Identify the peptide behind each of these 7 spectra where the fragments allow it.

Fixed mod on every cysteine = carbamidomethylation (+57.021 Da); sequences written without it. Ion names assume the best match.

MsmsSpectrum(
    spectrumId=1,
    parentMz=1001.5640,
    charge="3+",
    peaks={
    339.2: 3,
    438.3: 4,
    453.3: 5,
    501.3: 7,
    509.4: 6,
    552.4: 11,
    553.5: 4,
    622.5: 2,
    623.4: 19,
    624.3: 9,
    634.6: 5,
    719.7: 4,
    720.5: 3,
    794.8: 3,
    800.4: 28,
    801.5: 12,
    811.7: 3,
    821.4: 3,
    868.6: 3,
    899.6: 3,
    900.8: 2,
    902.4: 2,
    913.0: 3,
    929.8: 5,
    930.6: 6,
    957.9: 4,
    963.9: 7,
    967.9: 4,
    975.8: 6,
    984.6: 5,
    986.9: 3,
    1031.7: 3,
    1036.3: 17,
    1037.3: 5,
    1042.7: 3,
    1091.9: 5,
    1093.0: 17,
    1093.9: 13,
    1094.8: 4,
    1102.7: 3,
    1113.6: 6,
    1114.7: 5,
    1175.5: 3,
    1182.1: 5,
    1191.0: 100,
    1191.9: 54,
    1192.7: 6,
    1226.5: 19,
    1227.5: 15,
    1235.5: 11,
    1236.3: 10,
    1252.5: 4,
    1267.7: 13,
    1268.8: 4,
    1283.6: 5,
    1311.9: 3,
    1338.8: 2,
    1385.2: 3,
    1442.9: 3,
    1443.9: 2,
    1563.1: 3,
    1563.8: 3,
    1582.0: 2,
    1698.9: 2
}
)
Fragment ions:
501.3  y4
800.4  y7 +PAM
899.6  y8 +V
1267.7  y12
634.6  y12++
1338.8  y13 +A
1091.9  y21++
1191.0  y23++ +PT
1226.5  y24++ +A
453.3  b5
552.4  b6 +V
623.4  b7 +A
821.4  b9 +PT
868.6  b18++
984.6  y19-H2O++
1093.0  b23-H2O++
553.5  b6 isotope
624.3  b7 isotope
801.5  y7 isotope
1268.8  y12 isotope
Hits:
1) (+43.01)-APAVAVAPTPVQPPIIVAPVATVPAMPQEK (0.40)

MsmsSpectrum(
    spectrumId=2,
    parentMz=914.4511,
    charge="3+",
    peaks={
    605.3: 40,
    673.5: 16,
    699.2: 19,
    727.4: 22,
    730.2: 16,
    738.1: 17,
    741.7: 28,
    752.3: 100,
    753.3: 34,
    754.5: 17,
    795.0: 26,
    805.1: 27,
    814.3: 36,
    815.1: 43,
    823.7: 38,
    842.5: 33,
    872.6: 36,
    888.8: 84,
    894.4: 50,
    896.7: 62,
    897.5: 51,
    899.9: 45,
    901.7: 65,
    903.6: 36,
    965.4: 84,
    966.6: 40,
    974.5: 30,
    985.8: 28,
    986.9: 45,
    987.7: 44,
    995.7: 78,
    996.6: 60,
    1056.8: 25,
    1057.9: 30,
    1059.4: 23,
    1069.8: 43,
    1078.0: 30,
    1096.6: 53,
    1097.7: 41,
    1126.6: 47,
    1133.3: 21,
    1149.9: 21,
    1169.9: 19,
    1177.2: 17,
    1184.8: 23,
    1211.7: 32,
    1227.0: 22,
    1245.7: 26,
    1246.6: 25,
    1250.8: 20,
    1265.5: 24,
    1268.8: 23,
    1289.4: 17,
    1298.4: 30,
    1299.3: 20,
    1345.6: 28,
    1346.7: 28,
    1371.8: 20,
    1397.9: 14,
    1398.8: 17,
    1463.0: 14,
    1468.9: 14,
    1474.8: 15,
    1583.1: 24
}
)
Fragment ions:
605.3  y5
752.3  y6 +F
965.4  y8 +NV
1096.6  y9 +M
805.1  y13++
1078.0  y18++
1345.6  b13
673.5  b13++
1474.8  b14 +E
738.1  b14++
823.7  b15++ +K(+43.01)
888.8  b16++ +M
995.7  b18++ +NV
1126.6  b20++ +FD
1177.2  b21++ +T
1298.4  b23++ +EL
753.3  y6 isotope
966.6  y8 isotope
1097.7  y9 isotope
1346.7  b13 isotope
Hits:
1) VGEATETALTCLVEK(+43.01)MNVFDTELK (0.90)

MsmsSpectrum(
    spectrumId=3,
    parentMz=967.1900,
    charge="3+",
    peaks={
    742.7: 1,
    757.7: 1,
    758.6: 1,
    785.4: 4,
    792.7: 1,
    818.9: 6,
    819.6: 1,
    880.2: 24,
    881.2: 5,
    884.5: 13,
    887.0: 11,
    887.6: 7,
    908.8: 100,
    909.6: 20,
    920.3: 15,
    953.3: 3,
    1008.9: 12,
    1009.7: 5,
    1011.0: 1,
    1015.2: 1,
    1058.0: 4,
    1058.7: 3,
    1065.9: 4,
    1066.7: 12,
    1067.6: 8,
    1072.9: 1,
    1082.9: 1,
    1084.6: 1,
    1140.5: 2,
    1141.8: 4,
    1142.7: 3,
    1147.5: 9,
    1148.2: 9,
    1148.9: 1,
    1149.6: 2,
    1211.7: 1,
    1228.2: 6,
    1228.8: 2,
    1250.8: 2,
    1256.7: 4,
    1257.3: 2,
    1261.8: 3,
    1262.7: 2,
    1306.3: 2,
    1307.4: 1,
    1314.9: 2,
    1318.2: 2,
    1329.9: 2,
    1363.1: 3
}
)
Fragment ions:
880.2  y16++
908.8  y17++ +G
1008.9  y19++ +SL
1329.9  y25++
920.3  y26+++ +V
785.4  b7
884.5  b8 +V
1141.8  b11 +SLG
1250.8  b24++
1009.7  y10-H2O
1066.7  b10-H2O
1067.6  b10-H2O isotope
1142.7  b11 isotope
Hits:
1) (+43.01)-VVFGPELVSLGPEEQFTVLSLSAGRPK (0.40)

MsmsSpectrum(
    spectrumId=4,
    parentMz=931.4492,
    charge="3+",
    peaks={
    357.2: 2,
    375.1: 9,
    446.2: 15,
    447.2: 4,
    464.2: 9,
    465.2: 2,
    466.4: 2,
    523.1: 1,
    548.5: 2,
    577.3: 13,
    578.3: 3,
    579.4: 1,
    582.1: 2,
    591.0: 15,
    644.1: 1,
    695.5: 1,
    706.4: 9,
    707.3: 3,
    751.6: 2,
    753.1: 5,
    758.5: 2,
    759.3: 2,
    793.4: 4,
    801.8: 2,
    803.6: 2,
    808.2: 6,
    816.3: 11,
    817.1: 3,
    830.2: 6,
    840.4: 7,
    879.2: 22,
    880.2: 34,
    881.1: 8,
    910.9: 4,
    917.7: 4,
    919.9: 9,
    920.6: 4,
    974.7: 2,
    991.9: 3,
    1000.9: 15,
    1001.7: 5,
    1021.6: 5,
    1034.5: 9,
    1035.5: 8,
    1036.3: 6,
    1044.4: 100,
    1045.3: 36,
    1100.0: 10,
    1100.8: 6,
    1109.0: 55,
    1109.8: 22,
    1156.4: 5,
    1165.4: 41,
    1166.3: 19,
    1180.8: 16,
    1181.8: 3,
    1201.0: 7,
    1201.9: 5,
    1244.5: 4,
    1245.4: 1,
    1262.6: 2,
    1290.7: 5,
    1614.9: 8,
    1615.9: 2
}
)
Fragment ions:
758.5  y12++
816.3  y13++ +D
880.2  y14++ +Q
1000.9  y16++ +QL
1109.0  y18++ +ES
1165.4  y19++ +L
464.2  b4
577.3  b5 +L
706.4  b6 +E
793.4  b7 +S
1034.5  b9 +QL
375.1  b3-H2O
446.2  b4-H2O
1044.4  y8 or y17++
1100.0  y18-NH3++ or y18-H2O++
447.2  b4-H2O isotope
465.2  b4 isotope
578.3  b5 isotope
707.3  b6 isotope
Hits:
1) (+43.01)-DFSALESQLQDTQELLQEENRQK (0.90)

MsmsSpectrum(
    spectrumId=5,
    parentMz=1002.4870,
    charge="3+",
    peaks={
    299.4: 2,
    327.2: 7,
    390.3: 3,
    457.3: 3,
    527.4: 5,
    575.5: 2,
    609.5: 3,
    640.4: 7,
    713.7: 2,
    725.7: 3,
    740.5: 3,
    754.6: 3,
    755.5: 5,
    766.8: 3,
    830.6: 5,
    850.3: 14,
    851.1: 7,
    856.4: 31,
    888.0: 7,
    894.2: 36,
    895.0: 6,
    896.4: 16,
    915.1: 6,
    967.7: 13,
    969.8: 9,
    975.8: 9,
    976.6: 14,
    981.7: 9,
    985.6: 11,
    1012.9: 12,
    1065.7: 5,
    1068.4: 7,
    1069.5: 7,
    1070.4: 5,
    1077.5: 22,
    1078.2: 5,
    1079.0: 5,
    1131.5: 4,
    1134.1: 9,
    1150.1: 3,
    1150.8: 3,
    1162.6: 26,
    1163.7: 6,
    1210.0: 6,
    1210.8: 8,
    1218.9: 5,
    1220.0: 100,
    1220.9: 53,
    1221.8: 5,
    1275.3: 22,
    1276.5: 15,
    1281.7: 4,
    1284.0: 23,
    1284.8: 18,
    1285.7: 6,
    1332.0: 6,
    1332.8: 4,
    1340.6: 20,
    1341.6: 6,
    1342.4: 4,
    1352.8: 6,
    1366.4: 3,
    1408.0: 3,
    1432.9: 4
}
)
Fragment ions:
390.3  y3 +QSR
527.4  y4 +H
640.4  y5 +L
967.7  y8 +DVL
830.6  y14++
896.4  y15++ +M
969.8  y16++ +F
1012.9  y17++ +S
1134.1  y19++ +IQ(+0.98)
1162.6  y20++ +G
1220.0  y21++ +N
1284.0  y22++ +Q
856.4  y22+++
1340.6  y23++ +I
894.2  y23+++
327.2  b2 +YY
981.7  b8
1210.8  y21-H2O++
850.3  y22-H2O+++
1077.5  b18++ or y18++
Hits:
1) YYIQNGIQ(+0.98)SFMQNYSSIDVLLHQSR (0.55)
2) YYIQNGIQSFMQN(+0.98)YSSIDVLLHQSR (0.25)
3) YYIQN(+0.98)GIQSFMQNYSSIDVLLHQSR (0.10)
Localization is not certain.

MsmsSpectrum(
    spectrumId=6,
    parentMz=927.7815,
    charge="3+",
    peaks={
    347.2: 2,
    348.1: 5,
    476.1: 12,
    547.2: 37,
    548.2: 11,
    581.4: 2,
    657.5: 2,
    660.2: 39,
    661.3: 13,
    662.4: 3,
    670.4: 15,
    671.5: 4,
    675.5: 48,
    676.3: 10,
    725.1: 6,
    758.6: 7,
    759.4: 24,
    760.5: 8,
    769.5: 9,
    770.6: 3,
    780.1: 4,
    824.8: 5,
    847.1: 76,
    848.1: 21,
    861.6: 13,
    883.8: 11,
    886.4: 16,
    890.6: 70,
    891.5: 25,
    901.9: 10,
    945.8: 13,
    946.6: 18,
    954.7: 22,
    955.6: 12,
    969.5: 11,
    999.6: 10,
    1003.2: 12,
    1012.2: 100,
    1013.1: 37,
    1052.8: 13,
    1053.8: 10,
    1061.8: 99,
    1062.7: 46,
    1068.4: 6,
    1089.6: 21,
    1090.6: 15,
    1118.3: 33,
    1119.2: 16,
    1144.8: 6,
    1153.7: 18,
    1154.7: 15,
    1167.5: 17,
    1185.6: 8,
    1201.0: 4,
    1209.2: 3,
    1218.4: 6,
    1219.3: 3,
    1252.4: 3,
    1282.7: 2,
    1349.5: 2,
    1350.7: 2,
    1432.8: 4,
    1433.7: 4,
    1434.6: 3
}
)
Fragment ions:
1252.4  y10
1349.5  y11 +P
725.1  y12++ +V
847.1  y14++ +PF
890.6  y15++ +S
954.7  y16++ +Q
1012.2  y17++ +D
1061.8  y18++ +V
1118.3  y19++ +I
1153.7  y20++ +A
769.5  y20+++
1218.4  y21++ +E
861.6  y22+++ +F
347.2  b3 +(+43.01)-GVF
476.1  b4 +E
547.2  b5 +A
660.2  b6 +I
759.4  b7 +V
1089.6  b10 +DQS
1432.8  b13 +PFV
1003.2  y17-H2O++
1209.2  y21-H2O++
1282.7  y22-H2O++
548.2  b5 isotope
661.3  b6 isotope
760.5  b7 isotope
1090.6  b10 isotope
1350.7  y11 isotope
1433.7  b13 isotope
Hits:
1) (+43.01)-GVFEAIVDQSPFVPEETMEEQKTK (0.40)

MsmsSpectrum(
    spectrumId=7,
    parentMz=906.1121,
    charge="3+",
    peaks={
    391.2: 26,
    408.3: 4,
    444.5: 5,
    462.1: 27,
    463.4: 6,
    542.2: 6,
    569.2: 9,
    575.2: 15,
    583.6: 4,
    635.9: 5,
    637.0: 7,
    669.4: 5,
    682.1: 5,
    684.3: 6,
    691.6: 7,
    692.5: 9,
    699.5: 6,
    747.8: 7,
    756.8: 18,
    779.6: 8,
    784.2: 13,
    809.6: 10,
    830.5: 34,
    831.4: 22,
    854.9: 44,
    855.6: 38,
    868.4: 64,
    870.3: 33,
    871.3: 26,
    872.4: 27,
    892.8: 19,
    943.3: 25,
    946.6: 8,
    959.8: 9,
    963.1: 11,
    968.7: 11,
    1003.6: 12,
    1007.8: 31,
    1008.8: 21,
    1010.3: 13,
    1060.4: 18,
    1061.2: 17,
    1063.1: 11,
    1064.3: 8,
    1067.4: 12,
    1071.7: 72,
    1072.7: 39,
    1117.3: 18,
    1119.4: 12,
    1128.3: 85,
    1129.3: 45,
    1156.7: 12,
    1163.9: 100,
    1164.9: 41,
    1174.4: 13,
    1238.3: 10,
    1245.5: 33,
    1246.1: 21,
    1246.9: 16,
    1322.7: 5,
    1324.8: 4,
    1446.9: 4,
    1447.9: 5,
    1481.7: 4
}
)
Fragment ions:
699.5  y6
635.9  y11++
692.5  y12++ +L
756.8  y13++ +Q
1007.8  y17++
1071.7  y18++ +Q
1128.3  y19++ +L
1163.9  y20++ +A
1245.5  y21++ +Y
830.5  y21+++
868.4  y22+++ +L
391.2  b3 +(+43.01)-ALY
462.1  b4 +A
575.2  b5 +L
1446.9  b12
1447.9  b12 isotope
Hits:
1) (+43.01)-ALYALQEEMLQLSQQLDASEQHK (0.35)

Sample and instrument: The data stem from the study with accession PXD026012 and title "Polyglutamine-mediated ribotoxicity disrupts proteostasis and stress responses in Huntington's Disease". Species listed for the study: Homo sapiens and Mus musculus. Polysome or detergent-resistant aggregate proteins precipitated with methanol-chloroform, reduced, alkylated and trypsin digested in urea. Peptides were separated by nanoLC on a C18 EASY-Spray column and analysed by data-dependent MS/MS on a Q Exactive Plus or Orbitrap Elite. Protein digestion was performed with trypsin. Fragment m/z values are accurate only to about 0.5.